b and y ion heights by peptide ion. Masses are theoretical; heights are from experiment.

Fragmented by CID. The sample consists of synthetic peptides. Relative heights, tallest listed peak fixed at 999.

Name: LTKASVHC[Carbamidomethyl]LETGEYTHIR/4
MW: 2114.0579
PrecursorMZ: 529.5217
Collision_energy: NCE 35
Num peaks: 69
172.121 6 b3++
175.119 92 y1
176.108 9 y4+++
213.135 135 y3++
215.139 184 b2
246.482 76 b7+++
251.155 10 b5++
263.658 169 y4++
273.477 3 y6+++
288.203 288 y2
292.484 6 y7+++
326.166 19 y8+++
337.520 50 b9+++
343.234 54 b3
345.190 470 y5++
369.181 190 y9+++
369.219 190 b7++
380.534 14 b10+++
406.875 13 y10+++
409.711 49 y6++
414.217 86 b11+++
414.271 86 b4
425.262 545 y3
433.224 12 b12+++
438.222 140 y7++
449.234 298 b8++
460.219 284 y11+++
476.238 889 b13+++
488.746 393 y8++
501.303 550 b5
505.905 693 y12+++
526.310 39 y4
538.928 81 y13+++
553.267 250 y9++
564.275 144 b15+++
567.939 244 y14+++
570.298 179 b10++
600.372 164 b6
609.809 249 y10++
609.961 249 b16+++
620.821 143 b11++
634.316 527 y16+++
647.656 64 b17+++
649.332 220 b12++
667.999 999 y17+++
689.373 825 y5
689.825 825 y11++
713.853 886 b13++
737.430 205 b7
758.354 145 y12++
795.385 206 b14++
807.888 28 y13++
818.416 71 y6
845.909 102 b15++
851.404 55 y14++
875.437 137 y7
886.923 187 y15++
897.461 14 b8
914.438 18 b16++
976.485 147 y8
1001.494 3 y17++
1010.545 8 b9
1105.527 56 y9
1139.588 12 b10
1218.611 2 y10
1240.635 4 b11
1297.657 1 b12
1378.642 2 y11
1426.699 2 b13

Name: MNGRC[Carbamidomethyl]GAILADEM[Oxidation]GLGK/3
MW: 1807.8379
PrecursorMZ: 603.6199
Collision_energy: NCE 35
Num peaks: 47
204.134 154 y2
230.110 4 b4++
246.091 30 b2
261.141 6 y5++
303.112 6 b3
310.126 5 b5++
317.218 38 y3
325.663 8 y6++
338.636 3 b6++
374.155 181 b7++
374.240 181 y4
383.176 19 y7++
418.695 118 y8++
430.697 333 b8++
459.213 32 b4
475.237 367 y9++
487.239 471 b9++
521.275 108 y5
522.758 483 b10++
531.779 147 y10++
567.297 57 y11++
580.271 198 b11++
595.808 63 y12++
619.244 10 b5
644.792 104 b12++
650.318 143 y6
675.823 24 y13++
676.265 15 b6
718.310 177 b13++
746.821 87 b14++
747.302 252 b7
753.874 15 y14++
765.345 715 y7
782.385 131 y15++
803.363 790 b15++
831.873 226 b16++
836.382 999 y8
839.406 120 y16++
860.387 331 b8
949.466 355 y9
973.471 67 b9
1044.508 23 b10
1062.550 24 y10
1159.535 3 b11
1190.609 3 y12
1288.577 2 b12
1492.634 1 b14

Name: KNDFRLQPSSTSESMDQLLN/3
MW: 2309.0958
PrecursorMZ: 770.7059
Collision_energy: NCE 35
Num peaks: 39
243.145 44 b2
246.145 51 y2
253.124 17 b4++
331.174 7 b5++
358.172 44 b3
359.229 45 y3
451.746 214 b7++
487.287 23 y4
500.272 59 b8++
505.241 16 b4
587.304 147 b10++
602.314 60 y5
661.342 243 b5
681.344 223 b12++
733.355 383 y6
745.865 339 b13++
774.426 5 b6
789.381 128 b14++
820.387 33 y7
854.902 261 b15++
902.484 74 b7
903.439 102 y16++
912.415 158 b16++
976.444 678 b17++
976.973 678 y17++
999.537 88 b8
1032.986 999 b18++
1034.486 329 y18++
1036.462 16 y9
1086.569 29 b9
1089.528 617 b19++
1091.508 148 y19++
1137.509 2 y10
1173.601 23 b10
1224.541 25 y11
1274.649 8 b11
1311.573 10 y12
1361.681 2 b12
1408.626 28 y13

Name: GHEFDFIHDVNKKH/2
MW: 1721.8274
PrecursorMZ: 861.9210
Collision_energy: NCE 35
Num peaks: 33
284.172 19 y2
324.130 56 b3
412.267 8 y3
439.236 1 y7++
471.199 32 b4
495.778 2 y8++
526.310 29 y4
549.736 8 b9++
569.312 6 y9++
586.226 128 b5
625.378 74 y5
626.825 2 y10++
656.291 30 b11++
700.359 18 y11++
720.339 152 b12++
733.294 67 b6
740.405 79 y6
764.881 88 y12++
784.386 999 b13++
833.410 24 y13++
846.378 167 b7
877.464 100 y7
983.437 113 b8
990.548 53 y8
1098.464 179 b9
1137.616 182 y9
1197.532 109 b10
1252.643 59 y10
1311.575 64 b11
1399.712 52 y11
1439.670 107 b12
1528.754 14 y12
1567.765 223 b13